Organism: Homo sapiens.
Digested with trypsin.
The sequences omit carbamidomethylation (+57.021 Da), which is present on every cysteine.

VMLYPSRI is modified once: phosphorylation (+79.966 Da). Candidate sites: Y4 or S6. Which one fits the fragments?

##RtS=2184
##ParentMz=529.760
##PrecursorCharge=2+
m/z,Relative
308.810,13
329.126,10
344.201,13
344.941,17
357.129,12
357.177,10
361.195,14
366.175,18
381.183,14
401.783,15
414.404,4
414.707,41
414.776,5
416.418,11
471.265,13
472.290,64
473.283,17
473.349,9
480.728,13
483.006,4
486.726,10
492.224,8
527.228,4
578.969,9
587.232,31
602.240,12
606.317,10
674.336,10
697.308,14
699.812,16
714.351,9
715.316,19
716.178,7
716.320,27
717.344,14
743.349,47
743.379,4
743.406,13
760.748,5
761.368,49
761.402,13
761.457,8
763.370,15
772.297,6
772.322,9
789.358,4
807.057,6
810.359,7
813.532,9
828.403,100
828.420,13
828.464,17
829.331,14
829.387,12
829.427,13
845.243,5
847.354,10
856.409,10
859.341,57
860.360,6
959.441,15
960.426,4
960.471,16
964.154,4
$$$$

VMLY[Phospho]PSRI, modified at Y4. The signal assigned to y4 at 472.290 and b4 at 587.232 is compatible with Y4 and not with S6.

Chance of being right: 0.99
Ions assigned: {"y4": 472.290, "y5": 715.316, "y6": 828.403, "y6²⁺": 414.707, "y7": 959.441, "b3": 344.201, "b4": 587.232, "y5-H2O": 697.308}